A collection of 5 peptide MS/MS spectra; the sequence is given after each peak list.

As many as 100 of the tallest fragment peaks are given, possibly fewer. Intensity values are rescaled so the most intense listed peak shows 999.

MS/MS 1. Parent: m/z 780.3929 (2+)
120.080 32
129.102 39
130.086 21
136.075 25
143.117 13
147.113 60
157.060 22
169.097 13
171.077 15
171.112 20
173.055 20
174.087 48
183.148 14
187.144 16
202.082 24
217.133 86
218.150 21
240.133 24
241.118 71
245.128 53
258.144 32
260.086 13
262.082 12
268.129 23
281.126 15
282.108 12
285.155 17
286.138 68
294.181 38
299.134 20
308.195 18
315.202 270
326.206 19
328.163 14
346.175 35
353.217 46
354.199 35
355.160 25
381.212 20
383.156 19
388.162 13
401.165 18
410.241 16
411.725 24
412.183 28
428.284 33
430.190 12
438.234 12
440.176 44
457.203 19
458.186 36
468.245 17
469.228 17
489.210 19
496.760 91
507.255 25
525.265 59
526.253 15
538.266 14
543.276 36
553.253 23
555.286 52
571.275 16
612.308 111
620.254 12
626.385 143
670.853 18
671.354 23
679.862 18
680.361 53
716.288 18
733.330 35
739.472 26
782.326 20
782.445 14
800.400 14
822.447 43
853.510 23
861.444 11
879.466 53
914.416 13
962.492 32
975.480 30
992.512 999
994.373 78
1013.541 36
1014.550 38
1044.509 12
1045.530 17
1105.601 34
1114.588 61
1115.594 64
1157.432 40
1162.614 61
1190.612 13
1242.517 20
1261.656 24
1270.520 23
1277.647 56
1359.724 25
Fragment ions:
y1 +K: 147.113
y2 +A: 218.150
y3 +P: 315.202
y4 +L: 428.284
y6 +PT: 626.385
y7 +L: 739.472
y8 +N: 853.510
y9 +C[+57.0215]: 1013.541
y10 +T: 1114.588
y11 +F: 1261.656
y12++ +P: 679.862
b2 +NS: 202.082
b3 +P: 299.134
y1-H2O: 129.102
y1-NH3: 130.086
y12-H2O++: 670.853
b3-H2O: 281.126
b3-NH3: 282.108
a2: 174.087
internal-PFT-H2O: 328.163
internal-PFT: 346.175
internal-C[+57.0215]NL: 388.162
internal-TC[+57.0215]NL: 489.210
internal-PFTC[+57.0215]NL: 733.330
imm F: 120.080
y12-H2O++ isotope: 671.354
y9 isotope: 1014.550
y10 isotope: 1115.594
Match: NSPFTC[+57.0215]NLPTLPAK (prob. 99%)
Mods: carbamidomethylation on C6
Precursor error: -6.5 ppm
Explained intensity: 27%

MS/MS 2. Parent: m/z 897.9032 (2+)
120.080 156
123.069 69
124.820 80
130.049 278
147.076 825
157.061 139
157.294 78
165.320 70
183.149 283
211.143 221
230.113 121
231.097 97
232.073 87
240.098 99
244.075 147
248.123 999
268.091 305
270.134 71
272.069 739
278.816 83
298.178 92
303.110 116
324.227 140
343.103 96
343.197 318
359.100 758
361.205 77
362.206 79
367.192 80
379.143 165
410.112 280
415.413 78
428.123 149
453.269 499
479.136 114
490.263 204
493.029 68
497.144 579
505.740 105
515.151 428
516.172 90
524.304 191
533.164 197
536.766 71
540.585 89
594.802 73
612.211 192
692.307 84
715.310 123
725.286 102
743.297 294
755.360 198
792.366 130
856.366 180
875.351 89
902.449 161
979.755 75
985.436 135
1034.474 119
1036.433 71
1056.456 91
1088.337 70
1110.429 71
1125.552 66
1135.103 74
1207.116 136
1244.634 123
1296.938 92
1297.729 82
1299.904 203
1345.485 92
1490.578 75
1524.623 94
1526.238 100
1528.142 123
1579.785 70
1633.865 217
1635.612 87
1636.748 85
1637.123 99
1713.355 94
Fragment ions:
y1 +Q: 147.076
y2 +T: 248.123
y3 +L: 361.205
b2 +[-17.0265]-QC[+57.0215]: 272.069
b3 +S: 359.100
b5 +SS: 533.164
b7 +PL: 743.297
b9 +LE: 985.436
b10 +A: 1056.456
y1-NH3: 130.049
y2-H2O: 230.113
y2-NH3: 231.097
y3-H2O: 343.197
y4-H2O: 490.263
y7-H2O: 792.366
y11-H2O: 1244.634
b4-H2O: 428.123
b5-H2O: 515.151
b6-H2O: 612.211
b7-H2O: 725.286
a2: 244.075
internal-PL-CO: 183.149
internal-PL: 211.143
internal-AC[+57.0215]: 232.073
internal-AC[+57.0215]A: 303.110
internal-PLL: 324.227
internal-FLT: 362.206
internal-C[+57.0215]AF: 379.143
internal-PLLE: 453.269
internal-PLLEA: 524.304
imm F: 120.080
Match: [-17.0265]-QC[+57.0215]SSSPLLEAC[+57.0215]AFLTQ (prob. 99%)
Mods: cyclisation to pyroglutamate on the N-terminus, carbamidomethylation on C2 and carbamidomethylation on C11
Precursor error: -2.5 ppm
Explained intensity: 59%

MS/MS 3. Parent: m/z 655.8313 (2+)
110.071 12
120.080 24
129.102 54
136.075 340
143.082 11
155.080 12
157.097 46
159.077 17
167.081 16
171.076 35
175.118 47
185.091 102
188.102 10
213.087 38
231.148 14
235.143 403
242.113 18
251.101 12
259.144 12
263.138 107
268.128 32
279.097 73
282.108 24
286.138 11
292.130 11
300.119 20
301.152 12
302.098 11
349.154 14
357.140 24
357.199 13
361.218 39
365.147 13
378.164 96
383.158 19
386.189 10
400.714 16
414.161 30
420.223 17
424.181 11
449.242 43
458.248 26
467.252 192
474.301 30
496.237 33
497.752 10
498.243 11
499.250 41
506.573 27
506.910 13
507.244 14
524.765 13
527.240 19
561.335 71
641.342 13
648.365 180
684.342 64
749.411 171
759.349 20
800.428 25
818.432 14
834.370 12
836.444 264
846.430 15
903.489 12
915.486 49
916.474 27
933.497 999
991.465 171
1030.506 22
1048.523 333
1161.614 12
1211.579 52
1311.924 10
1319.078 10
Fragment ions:
y1 +R: 175.118
y3 +SV: 361.218
y4 +L: 474.301
y5 +S: 561.335
y6 +S: 648.365
y7 +T: 749.411
y8 +S: 836.444
y9 +P: 933.497
y9++: 467.252
y10 +D: 1048.523
y10++: 524.765
y11 +Y: 1211.579
b2 +VY: 263.138
b3 +D: 378.164
y8-H2O: 818.432
y9-H2O: 915.486
y9-NH3: 916.474
y9-H2O++: 458.248
y10-H2O: 1030.506
a2: 235.143
internal-PS-CO: 157.097
internal-PS-H2O: 167.081
internal-PS: 185.091
internal-DP: 213.087
internal-YD-CO: 251.101
internal-PST-H2O: 268.128
internal-YD: 279.097
internal-DPS-H2O: 282.108
internal-PST: 286.138
internal-DPS: 300.119
imm Y: 136.075
Match: VYDPSTSSLSVR (prob. 99%)
Mods: none
Precursor error: -2.6 ppm
Explained intensity: 79%

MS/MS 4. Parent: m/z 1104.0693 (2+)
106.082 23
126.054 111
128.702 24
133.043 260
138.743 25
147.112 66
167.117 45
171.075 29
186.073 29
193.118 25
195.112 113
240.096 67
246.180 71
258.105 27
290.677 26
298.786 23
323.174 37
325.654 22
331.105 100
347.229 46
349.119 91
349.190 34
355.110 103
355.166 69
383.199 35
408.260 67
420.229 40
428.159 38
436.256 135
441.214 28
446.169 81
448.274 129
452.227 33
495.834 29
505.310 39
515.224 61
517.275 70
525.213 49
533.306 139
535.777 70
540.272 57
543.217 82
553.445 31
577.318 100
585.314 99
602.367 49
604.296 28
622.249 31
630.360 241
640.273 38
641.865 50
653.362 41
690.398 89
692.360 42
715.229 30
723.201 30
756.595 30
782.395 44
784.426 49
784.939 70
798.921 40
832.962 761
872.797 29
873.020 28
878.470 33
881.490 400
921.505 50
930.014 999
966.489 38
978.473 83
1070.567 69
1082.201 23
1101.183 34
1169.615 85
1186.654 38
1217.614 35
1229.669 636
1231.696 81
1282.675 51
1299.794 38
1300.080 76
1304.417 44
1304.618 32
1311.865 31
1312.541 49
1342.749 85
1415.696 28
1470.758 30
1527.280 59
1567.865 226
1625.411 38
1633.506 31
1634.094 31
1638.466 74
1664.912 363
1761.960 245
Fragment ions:
y1 +K: 147.112
y2 +V: 246.180
y3 +T: 347.229
y4 +T: 448.274
y5 +E: 577.318
y6 +I: 690.398
y11: 1229.669
y12 +I: 1342.749
y14 +PQ: 1567.865
y14++: 784.426
y15 +P: 1664.912
y15++: 832.962
y16 +P: 1761.960
y16++: 881.490
y17++ +P: 930.014
b3 +TSC[+57.0215]: 349.119
b4 +P: 446.169
b5 +P: 543.217
b6 +P: 640.273
b9 +PQI: 978.473
y17-NH3++: 921.505
b2-H2O: 171.075
b3-H2O: 331.105
b4-H2O: 428.159
b5-H2O: 525.213
a5: 515.224
internal-PP-CO: 167.117
internal-PP: 195.112
internal-PPQI: 436.256
internal-PPPPQ: 517.275
internal-PPPQI: 533.306
internal-PNTQV: 540.272
internal-PPPPQI: 630.360
internal-PNTQVI: 653.362
imm C(cam): 133.043
Match: TSC[+57.0215]PPPPQIPNTQVIETTVK (prob. 99%)
Mods: carbamidomethylation on C3
Precursor error: -2.9 ppm
Explained intensity: 70%

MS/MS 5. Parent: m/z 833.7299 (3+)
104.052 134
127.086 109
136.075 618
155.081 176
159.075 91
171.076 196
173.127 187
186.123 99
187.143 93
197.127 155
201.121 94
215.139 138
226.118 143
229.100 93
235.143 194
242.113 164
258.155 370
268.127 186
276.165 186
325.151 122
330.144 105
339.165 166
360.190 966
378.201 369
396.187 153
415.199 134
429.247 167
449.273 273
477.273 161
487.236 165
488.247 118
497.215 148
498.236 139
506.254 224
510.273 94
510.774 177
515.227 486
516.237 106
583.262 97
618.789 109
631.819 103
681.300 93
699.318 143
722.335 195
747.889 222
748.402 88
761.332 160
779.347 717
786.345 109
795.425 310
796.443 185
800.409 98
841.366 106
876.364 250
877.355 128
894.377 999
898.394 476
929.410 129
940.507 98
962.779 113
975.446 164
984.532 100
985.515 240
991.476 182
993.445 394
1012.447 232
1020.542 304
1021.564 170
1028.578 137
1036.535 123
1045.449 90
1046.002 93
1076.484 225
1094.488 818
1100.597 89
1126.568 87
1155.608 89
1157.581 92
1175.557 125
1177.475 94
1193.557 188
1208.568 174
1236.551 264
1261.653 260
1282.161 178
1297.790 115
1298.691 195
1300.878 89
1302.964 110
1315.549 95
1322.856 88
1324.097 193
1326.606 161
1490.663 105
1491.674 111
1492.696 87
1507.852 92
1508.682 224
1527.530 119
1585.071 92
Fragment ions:
y2 +TR: 276.165
y4 +TE: 506.254
y6 +TD: 722.335
y7 +G: 779.347
y8 +D: 894.377
y9 +V: 993.445
y10 +T: 1094.488
y11 +V: 1193.557
y14 +PSM: 1508.682
b2 +IT: 215.139
b3 +Y: 378.201
b4 +V: 477.273
b10: 991.476
b12 +PS: 1175.557
y2-H2O: 258.155
y4-H2O: 488.247
y7-H2O: 761.332
y8-H2O: 876.364
y8-NH3: 877.355
y9-H2O: 975.446
y10-H2O: 1076.484
y14-H2O: 1490.663
y14-NH3: 1491.674
b2-H2O: 197.127
b3-H2O: 360.190
a2: 187.143
a4: 449.273
internal-TG: 159.075
internal-VT-CO: 173.127
internal-VT: 201.121
internal-GAP: 226.118
internal-PM: 229.100
internal-PMT: 330.144
internal-PSMV: 415.199
internal-PMTGGA: 515.227
imm M: 104.052
imm Y: 136.075
Match: ITYVPMTGGAPSMVTVDGTDTETR (prob. 99%)
Mods: none
Precursor error: +0.4 ppm
Explained intensity: 52%

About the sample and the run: Cleavage enzyme: trypsin. The instrument used was LTQ Orbitrap Velos.